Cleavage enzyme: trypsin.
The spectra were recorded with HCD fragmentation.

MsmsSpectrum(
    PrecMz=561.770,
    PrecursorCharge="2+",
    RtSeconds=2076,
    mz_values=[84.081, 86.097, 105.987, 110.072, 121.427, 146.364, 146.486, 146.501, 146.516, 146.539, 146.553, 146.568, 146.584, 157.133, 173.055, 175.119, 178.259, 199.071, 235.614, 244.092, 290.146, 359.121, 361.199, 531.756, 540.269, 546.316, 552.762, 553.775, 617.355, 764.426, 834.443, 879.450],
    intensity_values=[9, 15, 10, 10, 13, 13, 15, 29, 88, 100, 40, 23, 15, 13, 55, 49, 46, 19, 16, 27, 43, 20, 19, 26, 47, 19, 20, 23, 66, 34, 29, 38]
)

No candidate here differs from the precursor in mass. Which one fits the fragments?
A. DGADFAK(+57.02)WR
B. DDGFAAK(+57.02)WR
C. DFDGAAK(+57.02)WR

Answer: A, DGADFAK(+57.02)WR.

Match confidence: strong
Identified fragments:
| m/z | ion |
|---|---|
| 173.06 | b2 |
| 175.12 | y1 |
| 244.09 | b3 |
| 359.12 | b4 |
| 361.20 | y2 |
| 546.32 | y3 |
| 552.76 | prec-H2O++ |
| 617.36 | y4 |
| 764.43 | y5 |
| 879.45 | y6 |